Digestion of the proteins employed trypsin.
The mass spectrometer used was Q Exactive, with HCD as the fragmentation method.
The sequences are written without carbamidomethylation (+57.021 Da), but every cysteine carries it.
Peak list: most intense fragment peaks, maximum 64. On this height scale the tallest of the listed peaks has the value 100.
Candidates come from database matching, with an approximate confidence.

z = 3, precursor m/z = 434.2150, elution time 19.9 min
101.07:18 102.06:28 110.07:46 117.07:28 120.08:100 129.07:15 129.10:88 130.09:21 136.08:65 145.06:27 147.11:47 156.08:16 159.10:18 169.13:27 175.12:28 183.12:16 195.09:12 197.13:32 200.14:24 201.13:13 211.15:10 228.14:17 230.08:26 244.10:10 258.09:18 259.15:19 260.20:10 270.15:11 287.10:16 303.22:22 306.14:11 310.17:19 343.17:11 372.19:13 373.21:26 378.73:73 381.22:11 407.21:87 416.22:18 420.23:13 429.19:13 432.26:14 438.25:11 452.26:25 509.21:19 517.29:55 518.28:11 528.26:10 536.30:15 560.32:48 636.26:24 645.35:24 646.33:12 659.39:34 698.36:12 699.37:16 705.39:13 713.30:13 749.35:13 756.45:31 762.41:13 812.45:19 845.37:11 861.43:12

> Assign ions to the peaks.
[(147.11, "y1"), (260.20, "y2"), (420.23, "y3"), (517.29, "y4"), (259.15, "y4^2+"), (645.35, "y6"), (195.09, "b2"), (509.21, "b5"), (713.30, "b7"), (129.10, "y1-H2O"), (130.09, "y1-NH3"), (101.07, "Imm-Q"), (102.06, "Imm-E"), (110.07, "Imm-H"), (120.08, "Imm-F")]

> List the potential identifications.
GHEQGFGAPCLK
Estimated probability: 0.99

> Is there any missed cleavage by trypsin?
Count: 0.

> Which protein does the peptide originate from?
Testin (TES, Q9UGI8), residues 13 to 24.

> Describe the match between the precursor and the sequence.
The calculated m/z is 434.2083, so the error is +15.5 ppm.